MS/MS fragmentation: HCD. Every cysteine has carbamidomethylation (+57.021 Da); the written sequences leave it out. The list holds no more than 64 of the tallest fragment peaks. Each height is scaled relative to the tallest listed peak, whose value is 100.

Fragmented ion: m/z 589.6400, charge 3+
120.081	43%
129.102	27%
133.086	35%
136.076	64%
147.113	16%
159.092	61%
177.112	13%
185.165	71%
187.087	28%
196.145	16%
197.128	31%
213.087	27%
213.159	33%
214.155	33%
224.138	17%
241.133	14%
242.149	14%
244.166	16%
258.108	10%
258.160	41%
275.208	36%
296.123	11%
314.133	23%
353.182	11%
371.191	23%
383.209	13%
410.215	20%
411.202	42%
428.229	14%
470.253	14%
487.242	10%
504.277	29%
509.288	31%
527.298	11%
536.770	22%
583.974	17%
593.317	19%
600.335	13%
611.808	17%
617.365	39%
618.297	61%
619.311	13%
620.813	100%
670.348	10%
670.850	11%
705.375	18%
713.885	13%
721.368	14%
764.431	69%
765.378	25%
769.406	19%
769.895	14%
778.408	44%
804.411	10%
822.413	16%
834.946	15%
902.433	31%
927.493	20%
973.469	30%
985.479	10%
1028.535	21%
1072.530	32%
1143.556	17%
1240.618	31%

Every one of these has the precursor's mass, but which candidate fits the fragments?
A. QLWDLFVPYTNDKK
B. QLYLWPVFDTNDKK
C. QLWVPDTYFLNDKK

C - QLWVPDTYFLNDKK. Per candidate, the matched b and y ions number 6 for A, 4 for B and 13 for C.

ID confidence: very strong, 99%
Peak identities:
immonium F	120.081
y1-H2O	129.102
immonium Y	136.076
y1	147.113
immonium W	159.092
internal-VP	197.128
internal-PD	213.087
a2	214.155
b2-H2O	224.138
b2	242.149
y2	275.208
internal-PDT-H2O	296.123
internal-PDT	314.133
internal-WVP	383.209
b3-H2O	410.215
b3-NH3	411.202
b3	428.229
y4	504.277
b4-H2O	509.288
b4	527.298
y5-NH3	600.335
y10-H2O++	611.808
y5	617.365
y10++	620.813
y11++	670.348
y11++ isotope	670.850
b6-H2O	721.368
y6	764.431
b7-H2O	822.413
y7	927.493
b8-H2O	985.479
y8	1028.535
y10	1240.618